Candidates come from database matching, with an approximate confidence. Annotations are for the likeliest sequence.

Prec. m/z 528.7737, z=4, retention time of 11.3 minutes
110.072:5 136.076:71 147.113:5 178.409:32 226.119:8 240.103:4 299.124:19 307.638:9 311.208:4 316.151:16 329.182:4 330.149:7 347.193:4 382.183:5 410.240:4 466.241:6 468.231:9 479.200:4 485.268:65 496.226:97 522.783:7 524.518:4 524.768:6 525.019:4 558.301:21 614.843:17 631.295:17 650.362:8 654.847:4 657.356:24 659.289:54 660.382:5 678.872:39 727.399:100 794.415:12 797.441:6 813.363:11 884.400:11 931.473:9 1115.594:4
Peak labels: y14²⁺ at 727.399 | b4 at 496.226 | imm. Y at 136.076 | y14³⁺ at 485.268 | b5 at 659.289 | y13²⁺ at 678.872 | y6 at 657.356 | y10²⁺ at 558.301 | a5 at 631.295 | y11²⁺ at 614.843 | y7 at 794.415 | b8 at 884.400 | b7 at 813.363 | a4 at 468.231 | y8 at 931.473 | y12²⁺ at 650.362 | int PGA at 226.119 | y9²⁺ at 522.783 | b5²⁺ at 330.149 | precursor-NH3⁴⁺ iso1 at 524.768 | y8²⁺ at 466.241 | y1 at 147.113 | b3 at 382.183 | imm. H at 110.072 | precursor-NH3⁴⁺ iso2 at 525.019 | y10 at 1115.594 | y3 at 347.193 | y6²⁺ at 329.182 | precursor-NH3⁴⁺ at 524.518 | int PGAIA at 410.240 | b4-NH3²⁺ at 240.103 | b4-NH3 at 479.200
Proposed peptide: RD[-18.0106]QNYPGAIAIHHPNVAEK [85%]
PTMs: dehydration on D2
Molecular formula: C93H142N30O27
Theoretical neutral mass: 2111.0661 Da
Error: -0.2 ppm
Explained intensity: 87%
Bonds covered: 13 of 18
Protein's organism: Achromobacter lyticus
Neutral mass: 2111.066 Da
Residues the ladder does not order: R1-Q3, P14-V16, A17-E18

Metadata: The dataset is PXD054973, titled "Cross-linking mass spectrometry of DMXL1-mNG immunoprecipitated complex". Sample from Homo sapiens. Sample conditions: strain: U2OS; material: cells; genotype: DMXL1-mNeonGreen tagged; extract: anti-mNeonGreen immunoprecipitate, DSSO cross-linked peptides. Enzymatic digestion was performed using trypsin. These are HCD spectra acquired on Orbitrap Fusion Lumos.